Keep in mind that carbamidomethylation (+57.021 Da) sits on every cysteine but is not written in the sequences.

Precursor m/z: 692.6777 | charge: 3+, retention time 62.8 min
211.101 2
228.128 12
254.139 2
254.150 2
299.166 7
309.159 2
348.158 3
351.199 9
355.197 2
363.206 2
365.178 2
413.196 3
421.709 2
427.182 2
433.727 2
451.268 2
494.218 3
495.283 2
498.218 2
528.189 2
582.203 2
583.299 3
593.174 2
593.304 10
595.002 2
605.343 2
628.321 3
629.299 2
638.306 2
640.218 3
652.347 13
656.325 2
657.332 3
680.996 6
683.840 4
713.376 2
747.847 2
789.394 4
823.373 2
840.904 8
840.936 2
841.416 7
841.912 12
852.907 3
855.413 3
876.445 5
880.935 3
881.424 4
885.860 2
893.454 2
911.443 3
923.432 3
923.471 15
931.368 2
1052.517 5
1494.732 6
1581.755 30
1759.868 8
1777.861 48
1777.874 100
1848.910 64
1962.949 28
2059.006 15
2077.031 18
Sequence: LNAPVSEEALEGVDKYWR
Posterior probability: 99%
Runners-up: none
Modified residues: none; Chemical formula: C93H142N24O30; Theoretical neutral mass: 2075.0324 Da; Explained intensity: 57%; Backbone bonds with an ion: 11 of 17; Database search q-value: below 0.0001; Order not shown by the fragments: E7-A9, V13-D14, K15-R18
Marked peaks:
211.101 2 unassigned
228.128 12 unassigned
254.139 2 unassigned
254.150 2 unassigned
299.166 7 b3
309.159 2 unassigned
348.158 3 unassigned
351.199 9 unassigned
355.197 2 internal APVS
363.206 2 unassigned
365.178 2 unassigned
413.196 3 unassigned
421.709 2 unassigned
427.182 2 unassigned
433.727 2 y6 2+
451.268 2 unassigned
494.218 3 unassigned
495.283 2 unassigned
498.218 2 unassigned
528.189 2 unassigned
582.203 2 unassigned
583.299 3 y9 2+
593.174 2 unassigned
593.304 10 unassigned
595.002 2 unassigned
605.343 2 unassigned
628.321 3 unassigned
629.299 2 unassigned
638.306 2 unassigned
640.218 3 unassigned
652.347 13 y4
656.325 2 unassigned
657.332 3 unassigned
680.996 6 unassigned
683.840 4 unassigned
713.376 2 unassigned
747.847 2 unassigned
789.394 4 unassigned
823.373 2 b8-NH3
840.904 8 y14 2+
840.936 2 unassigned
841.416 7 unassigned
841.912 12 unassigned
852.907 3 unassigned
855.413 3 unassigned
876.445 5 unassigned
880.935 3 y15-NH3 2+
881.424 4 unassigned
885.860 2 unassigned
893.454 2 b9-H2O
911.443 3 b9
923.432 3 unassigned
923.471 15 y7
931.368 2 unassigned
1052.517 5 y8
1494.732 6 y12
1581.755 30 y13
1759.868 8 y15-H2O
1777.861 48 unassigned
1777.874 100 y15
1848.910 64 y16
1962.949 28 y17
2059.006 15 unassigned
2077.031 18 unassigned

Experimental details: Digestion: trypsin.